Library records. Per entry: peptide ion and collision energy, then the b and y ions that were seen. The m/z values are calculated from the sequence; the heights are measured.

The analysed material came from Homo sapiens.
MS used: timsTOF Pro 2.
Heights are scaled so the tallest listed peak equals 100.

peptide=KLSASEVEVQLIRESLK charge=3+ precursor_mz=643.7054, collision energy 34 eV
347.23 <67> "y3"
493.80 <100> "y8++"
616.33 <53> "b6"
715.40 <56> "b7"
721.91 <94> "y12++"
745.46 <82> "y6"
765.43 <79> "y13++"
800.95 <62> "y14++"
835.46 <60> "b15++"
844.44 <83> "b8"
844.46 <58> "y15++"
858.54 <37> "y7"
892.00 <80> "b16++"
901.01 <55> "y16++"
986.60 <68> "y8"
1071.57 <22> "b10"
1085.67 <38> "y9"
1184.65 <26> "b11"
1214.71 <37> "y10"
1313.78 <43> "y11"

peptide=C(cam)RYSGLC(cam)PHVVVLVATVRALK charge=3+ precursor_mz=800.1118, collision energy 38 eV
449.19 <99> "b7++"
566.24 <60> "b9++"
586.40 <47> "y5"
615.78 <96> "b10++"
624.26 <71> "b5"
634.43 <100> "y12++"
665.31 <83> "b11++"
687.45 <14> "y6"
714.85 <52> "b12++"
758.49 <55> "y7"
771.39 <99> "b13++"
857.56 <81> "y8"
897.37 <58> "b7"
960.07 <45> "y18++"
970.64 <38> "y9"
1034.55 <54> "b18++"
1069.71 <43> "y10"
1126.61 <59> "b20++"
1131.48 <35> "b9"
1168.78 <46> "y11"
1329.62 <42> "b11"

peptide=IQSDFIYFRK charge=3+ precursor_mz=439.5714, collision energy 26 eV
437.25 <100> "y6++"
450.28 <47> "y3"
494.77 <12> "y7++"
538.28 <89> "y8++"
591.28 <85> "b5"
613.35 <56> "y4"
726.43 <48> "y5"
988.53 <52> "y7"
1170.59 <7> "b9"

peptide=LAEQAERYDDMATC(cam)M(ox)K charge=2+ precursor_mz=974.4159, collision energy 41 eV
294.15 <27> "y2"
555.23 <77> "y4"
872.33 <59> "y7"
1191.53 <100> "b10"
1494.65 <34> "b13"

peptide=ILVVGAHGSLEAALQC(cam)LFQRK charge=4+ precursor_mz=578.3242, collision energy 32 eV
227.18 <28> "b2"
303.21 <51> "y2"
426.23 <63> "y6++"
431.27 <63> "y3"
546.80 <49> "y8++"
578.34 <41> "y4"
609.85 <23> "b13++"
682.36 <56> "y11++"
691.42 <39> "y5"
810.93 <67> "y14++"
851.46 <100> "y6"
879.46 <50> "y15++"
914.98 <55> "y16++"
943.49 <36> "y17++"
979.51 <31> "y7"
993.02 <58> "y18++"
1092.60 <9> "y8"
1163.64 <24> "y9"
1234.67 <20> "y10"
1363.72 <10> "y11"
1620.85 <22> "y14"

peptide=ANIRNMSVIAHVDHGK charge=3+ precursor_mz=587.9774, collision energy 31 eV
299.17 <24> "b3"
341.19 <58> "y3"
346.68 <36> "y6++"
382.20 <72> "y7++"
394.20 <44> "b7++"
438.74 <39> "y8++"
443.73 <41> "b8++"
456.22 <46> "y4"
488.27 <46> "y9++"
500.27 <9> "b9++"
555.29 <53> "y5"
569.32 <32> "b5"
597.31 <37> "y11++"
604.32 <32> "b11++"
653.86 <52> "b12++"
654.33 <49> "y12++"
692.35 <73> "y6"
700.36 <20> "b6"
711.37 <62> "b13++"
732.38 <38> "y13++"
763.38 <71> "y7"
779.90 <28> "b14++"
787.39 <24> "b7"
808.41 <28> "b15++"
845.94 <18> "y15++"
876.47 <100> "y8"
886.46 <84> "b8"
975.54 <16> "y9"
999.54 <25> "b9"
1070.58 <18> "b10"

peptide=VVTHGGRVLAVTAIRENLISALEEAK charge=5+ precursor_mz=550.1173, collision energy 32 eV
347.19 <80> "y3"
374.20 <100> "y7++"
476.24 <98> "y4"
545.33 <55> "b11++"
660.36 <61> "y6"
747.39 <56> "y7"
778.94 <68> "y14++"
829.46 <74> "y15++"
887.51 <54> "b17++"

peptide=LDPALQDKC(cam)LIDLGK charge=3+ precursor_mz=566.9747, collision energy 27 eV
409.73 <40> "y7++"
432.25 <19> "y4"
510.29 <14> "b5"
545.33 <15> "y5"
577.80 <27> "b10++"
595.32 <28> "y10++"
634.34 <19> "b11++"
651.86 <100> "y11++"
658.41 <32> "y6"
687.38 <31> "y12++"
735.90 <62> "y13++"
793.42 <38> "y14++"
818.44 <31> "y7"
946.54 <12> "y8"
1061.57 <25> "y9"
1154.59 <23> "b10"
1267.67 <26> "b11"

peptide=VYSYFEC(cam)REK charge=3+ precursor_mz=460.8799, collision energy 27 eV
434.70 <48> "y6++"
516.23 <40> "y7++"
559.75 <100> "y8++"
592.29 <30> "y4"
641.28 <58> "y9++"
660.30 <10> "b5"
721.33 <38> "y5"
868.40 <55> "y6"
1031.46 <22> "y7"
1118.49 <19> "y8"

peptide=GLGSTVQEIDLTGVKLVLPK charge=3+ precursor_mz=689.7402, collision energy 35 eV
228.13 <38> "b3"
244.17 <13> "y2"
315.17 <58> "b4"
357.25 <20> "y3"
427.30 <74> "y8++"
456.32 <5> "y4"
569.40 <45> "y5"
591.88 <28> "y11++"
643.34 <78> "b7"
648.42 <58> "y12++"
697.50 <26> "y6"
712.94 <100> "y13++"
772.38 <26> "b8"
776.97 <64> "y14++"
796.57 <33> "y7"
826.50 <54> "y15++"
853.59 <47> "y8"
877.03 <31> "y16++"
885.47 <50> "b9"
920.54 <31> "y17++"
949.05 <71> "y18++"
954.63 <73> "y9"
1067.72 <30> "y10"
1113.58 <30> "b11"
1182.75 <30> "y11"
1295.83 <18> "y12"
1424.87 <26> "y13"
1552.93 <35> "y14"

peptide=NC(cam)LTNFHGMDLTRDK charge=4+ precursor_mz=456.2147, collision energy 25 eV
260.15 <49> "y4++"
275.08 <45> "b2"
316.69 <39> "y5++"
374.20 <46> "y6++"
388.16 <35> "b3"
418.24 <34> "y3"
439.72 <43> "y7++"
468.23 <46> "y8++"
472.71 <28> "b8++"
489.21 <17> "b4"
519.29 <45> "y4"
536.76 <31> "y9++"
595.74 <6> "b10++"
603.26 <9> "b5"
610.30 <32> "y10++"
632.37 <48> "y5"
667.32 <69> "y11++"
717.84 <100> "y12++"
747.40 <7> "y6"
774.39 <33> "y13++"
878.44 <21> "y7"
935.46 <14> "y8"
1072.52 <7> "y9"
1219.59 <8> "y10"

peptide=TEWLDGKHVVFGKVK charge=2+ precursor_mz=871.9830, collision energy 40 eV
417.18 <77> "b3"
431.30 <29> "y4"
530.26 <61> "b4"
578.37 <100> "y5"
645.29 <51> "b5"
702.31 <46> "b6"
776.50 <54> "y7"
830.40 <83> "b7"
913.56 <31> "y8"
1066.53 <55> "b9"
1098.68 <49> "y10"
1165.60 <62> "b10"
1312.67 <46> "b11"
1326.79 <22> "y12"

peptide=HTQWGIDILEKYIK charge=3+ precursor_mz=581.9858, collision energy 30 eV
239.11 <15> "b2"
260.20 <13> "y2"
305.64 <34> "b5++"
340.70 <21> "y5++"
362.18 <26> "b6++"
367.17 <13> "b3"
397.24 <31> "y6++"
419.70 <24> "b7++"
423.26 <38> "y3"
453.79 <43> "y7++"
476.24 <17> "b8++"
511.30 <25> "y8++"
532.78 <11> "b9++"
551.36 <34> "y4"
553.25 <38> "b4"
567.84 <45> "y9++"
596.35 <26> "y10++"
597.30 <16> "b10++"
610.27 <100> "b5"
661.35 <13> "b11++"
680.40 <55> "y5"
689.39 <19> "y11++"
723.36 <31> "b6"
742.88 <38> "b12++"
753.42 <22> "y12++"
793.48 <83> "y6"
799.42 <5> "b13++"
803.95 <42> "y13++"
838.38 <76> "b7"
906.57 <43> "y7"
951.47 <58> "b8"
1021.59 <62> "y8"
1064.55 <8> "b9"
1134.68 <5> "y9"
1191.70 <8> "y10"
1193.59 <14> "b10"
1377.78 <10> "y11"

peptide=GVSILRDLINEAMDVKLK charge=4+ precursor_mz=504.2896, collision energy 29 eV
388.29 <66> "y3"
580.82 <100> "y10++"
602.39 <90> "y5"
733.43 <30> "y6"
829.47 <79> "y14++"
854.51 <51> "b8"
933.51 <45> "y8"
1047.55 <64> "y9"